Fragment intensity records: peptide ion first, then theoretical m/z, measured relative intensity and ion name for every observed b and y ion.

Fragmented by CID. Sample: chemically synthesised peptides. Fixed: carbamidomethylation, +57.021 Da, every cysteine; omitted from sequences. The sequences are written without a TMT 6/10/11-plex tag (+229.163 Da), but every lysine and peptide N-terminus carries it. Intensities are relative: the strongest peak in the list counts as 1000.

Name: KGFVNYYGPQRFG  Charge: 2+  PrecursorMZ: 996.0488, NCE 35
#1 379.209/40 [y3]
#2 412.706/13 [y7++]
#3 507.267/13 [y4]
#4 551.259/13 [y9++]
#5 584.350/120 [b6++]
#6 587.428/613 [b1]
#7 604.320/120 [y5]
#8 644.450/280 [b2]
#9 661.342/333 [y6]
#10 665.882/160 [b7++]
#11 674.328/27 [y11++]
#12 694.392/240 [b8++]
#13 702.838/173 [y12++]
#14 742.919/27 [b9++]
#15 791.518/387 [b3]
#16 806.948/467 [b10++]
#17 824.405/320 [y7]
#18 884.999/1000 [b11++]
#19 890.586/307 [b4]
#20 958.533/600 [b12++]
#21 1004.629/440 [b5]
#22 1101.511/373 [y9]
#23 1167.693/400 [b6]
#24 1200.580/227 [y10]
#25 1330.756/586 [b7]
#26 1347.648/67 [y11]
#27 1387.777/400 [b8]
#28 1404.670/867 [y12]
#29 1484.830/13 [b9]
#30 1612.889/40 [b10]

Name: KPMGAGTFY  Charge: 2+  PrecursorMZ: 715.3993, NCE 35
#1 329.150/50 [y2]
#2 430.197/10 [y3]
#3 436.775/80 [b4++]
#4 472.294/120 [b5++]
#5 487.219/20 [y4]
#6 500.804/360 [b6++]
#7 551.328/1000 [b7++]
#8 558.256/20 [y5]
#9 587.428/570 [b1]
#10 615.277/240 [y6]
#11 624.862/830 [b8++]
#12 684.481/180 [b2]
#13 815.521/60 [b3]
#14 843.371/300 [y8]
#15 872.543/50 [b4]
#16 943.580/60 [b5]
#17 1000.601/70 [b6]
#18 1101.649/80 [b7]

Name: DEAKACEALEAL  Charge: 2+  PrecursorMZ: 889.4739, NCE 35
#1 345.197/40 [b1]
#2 474.240/30 [b2]
#3 545.277/20 [b3]
#4 567.305/20 [b6++]
#5 617.339/40 [y9++]
#6 631.826/230 [b7++]
#7 645.345/40 [y6]
#8 667.345/360 [b8++]
#9 723.887/440 [b9++]
#10 788.408/1000 [b10++]
#11 823.927/700 [b11++]
#12 902.535/20 [b4]
#13 973.572/30 [b5]
#14 1262.645/20 [b7]
#15 1304.708/30 [y10]
#16 1333.682/20 [b8]
#17 1433.751/20 [y11]
#18 1446.766/10 [b9]

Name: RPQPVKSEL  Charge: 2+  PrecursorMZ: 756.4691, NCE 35
#1 386.271/320 [b1]
#2 483.324/10 [b2]
#3 563.837/30 [y8++]
#4 582.885/280 [b6++]
#5 611.383/90 [b3]
#6 626.401/170 [b7++]
#7 690.922/1000 [b8++]
#8 705.434/110 [y4]
#9 708.435/90 [b4]
#10 807.504/50 [b5]
#11 901.556/210 [y6]
#12 1126.667/760 [y8]

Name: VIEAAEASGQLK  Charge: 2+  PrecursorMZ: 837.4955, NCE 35
#1 329.239/600 [b1]
#2 376.276/628 [y1]
#3 442.323/428 [b2]
#4 489.360/371 [y2]
#5 571.365/1000 [b3]
#6 616.838/29 [y10++]
#7 617.418/143 [y3]
#8 642.402/886 [b4]
#9 673.380/57 [y11++]
#10 674.440/628 [y4]
#11 713.440/886 [b5]
#12 761.472/886 [y5]
#13 832.509/29 [y6]
#14 842.482/457 [b6]
#15 913.519/743 [b7]
#16 961.552/657 [y7]
#17 1000.551/400 [b8]
#18 1032.589/743 [y8]
#19 1057.573/86 [b9]
#20 1103.626/943 [y9]
#21 1185.631/314 [b10]
#22 1232.668/628 [y10]
#23 1298.715/343 [b11]
#24 1345.752/800 [y11]

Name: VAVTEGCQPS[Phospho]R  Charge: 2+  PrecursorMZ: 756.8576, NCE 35
#1 329.239/200 [b1]
#2 342.117/170 [y2]
#3 364.133/10 [y5++]
#4 392.644/50 [y6++]
#5 400.276/300 [b2]
#6 439.170/200 [y3]
#7 457.165/250 [y7++]
#8 499.344/340 [b3]
#9 507.689/10 [y8++]
#10 557.223/470 [y9++]
#11 567.229/40 [y4]
#12 592.742/80 [y10++]
#13 600.392/340 [b4]
#14 727.259/680 [y5]
#15 729.434/1000 [b5]
#16 784.281/330 [y6]
#17 786.456/190 [b6]
#18 913.323/50 [y7]
#19 946.487/100 [b7]
#20 1014.371/140 [y8]
#21 1074.545/780 [b8]
#22 1113.439/60 [y9]
#23 1171.598/50 [b9]
#24 1184.477/100 [y10]
#25 1338.596/90 [b10]

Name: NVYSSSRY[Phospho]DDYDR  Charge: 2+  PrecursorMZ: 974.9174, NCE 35
#1 344.213/10 [b1]
#2 443.282/20 [b2]
#3 453.209/70 [y3]
#4 568.236/70 [y4]
#5 606.345/20 [b3]
#6 748.816/10 [b10++]
#7 887.862/30 [b12++]
#8 926.293/1000 [y6]
#9 1381.599/60 [b9]
#10 1496.626/60 [b10]
#11 1774.716/50 [b12]

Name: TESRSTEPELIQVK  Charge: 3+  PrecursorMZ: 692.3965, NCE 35
#1 331.218/69 [b1]
#2 352.200/69 [b4++]
#3 358.747/52 [y4++]
#4 376.276/604 [y1]
#5 395.716/34 [b5++]
#6 415.289/17 [y5++]
#7 446.240/103 [b6++]
#8 460.260/207 [b2]
#9 475.344/517 [y2]
#10 479.810/17 [y6++]
#11 510.762/845 [b7++]
#12 528.337/69 [y7++]
#13 547.292/34 [b3]
#14 559.288/103 [b8++]
#15 592.858/34 [y8++]
#16 603.403/569 [y3]
#17 623.809/1000 [b9++]
#18 643.382/69 [y9++]
#19 680.351/569 [b10++]
#20 686.898/86 [y10++]
#21 703.394/34 [b4]
#22 716.487/328 [y4]
#23 736.893/638 [b11++]
#24 764.948/34 [y11++]
#25 790.426/34 [b5]
#26 800.923/672 [b12++]
#27 808.464/396 [y12++]
#28 829.571/241 [y5]
#29 850.457/259 [b13++]
#30 872.986/52 [y13++]
#31 891.473/17 [b6]
#32 958.613/34 [y6]
#33 1020.516/121 [b7]
#34 1055.666/276 [y7]
#35 1246.611/34 [b9]
#36 1359.695/34 [b10]
#37 1472.779/17 [b11]

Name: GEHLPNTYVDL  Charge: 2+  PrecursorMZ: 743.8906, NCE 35
#1 346.197/10 [y3]
#2 416.234/20 [b2]
#3 439.240/30 [b6++]
#4 489.764/80 [b7++]
#5 509.261/20 [y4]
#6 553.293/110 [b3]
#7 571.296/250 [b8++]
#8 620.830/730 [b9++]
#9 666.377/570 [b4]
#10 678.343/1000 [b10++]
#11 821.404/270 [y7]
#12 877.473/40 [b6]
#13 934.488/40 [y8]
#14 978.521/40 [b7]
#15 1141.584/20 [b8]

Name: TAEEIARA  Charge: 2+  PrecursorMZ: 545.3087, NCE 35
#1 246.156/30 [y2]
#2 317.193/30 [y3]
#3 331.218/130 [b1]
#4 344.685/20 [y6++]
#5 380.203/10 [y7++]
#6 402.255/100 [b2]
#7 430.277/510 [y4]
#8 500.785/510 [b7++]
#9 531.298/360 [b3]
#10 559.320/300 [y5]
#11 660.340/1000 [b4]
#12 688.362/120 [y6]
#13 759.400/240 [y7]
#14 773.424/460 [b5]
#15 844.461/320 [b6]

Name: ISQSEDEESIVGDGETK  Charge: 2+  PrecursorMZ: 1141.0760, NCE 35
#1 343.254/60 [b1]
#2 376.276/70 [y1]
#3 430.286/60 [b2]
#4 477.323/130 [y2]
#5 558.345/60 [b3]
#6 567.814/20 [y9++]
#7 606.366/30 [y3]
#8 632.335/30 [y10++]
#9 645.377/170 [b4]
#10 663.387/1000 [y4]
#11 774.419/110 [b5]
#12 778.414/70 [y5]
#13 818.891/10 [y13++]
#14 835.436/430 [y6]
#15 889.446/670 [b6]
#16 926.437/20 [y15++]
#17 934.504/300 [y7]
#18 969.953/10 [y16++]
#19 1018.489/210 [b7]
#20 1047.588/130 [y8]
#21 1147.532/60 [b8]
#22 1234.564/180 [b9]
#23 1263.663/120 [y10]
#24 1347.648/150 [b10]
#25 1392.706/350 [y11]
#26 1446.716/320 [b11]
#27 1503.738/70 [b12]
#28 1507.733/60 [y12]
#29 1618.765/590 [b13]
#30 1636.775/50 [y13]
#31 1723.807/30 [y14]
#32 1804.829/50 [b15]
#33 1938.898/60 [y16]

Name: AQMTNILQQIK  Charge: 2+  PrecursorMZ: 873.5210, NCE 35
#1 301.207/220 [b1]
#2 376.276/1000 [y1]
#3 429.266/450 [b2]
#4 489.360/520 [y2]
#5 560.306/370 [b3]
#6 617.418/650 [y3]
#7 659.392/10 [y9++]
#8 661.354/310 [b4]
#9 745.477/670 [y4]
#10 775.397/750 [b5]
#11 858.561/840 [y5]
#12 888.481/840 [b6]
#13 971.645/290 [y6]
#14 1001.565/840 [b7]
#15 1085.688/400 [y7]
#16 1129.624/630 [b8]
#17 1186.736/550 [y8]
#18 1257.682/640 [b9]
#19 1317.776/390 [y9]
#20 1370.766/680 [b10]
#21 1445.835/330 [y10]

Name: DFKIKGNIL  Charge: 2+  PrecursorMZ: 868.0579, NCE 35
#1 345.197/60 [b1]
#2 359.229/20 [y3]
#3 492.266/40 [b2]
#4 622.429/20 [y7++]
#5 660.436/280 [b5++]
#6 688.947/110 [b6++]
#7 695.963/1000 [y8++]
#8 745.969/630 [b7++]
#9 773.508/140 [y5]
#10 802.511/490 [b8++]
#11 849.523/160 [b3]
#12 886.592/70 [y6]
#13 962.608/80 [b4]
#14 1243.850/40 [y7]
#15 1390.919/70 [y8]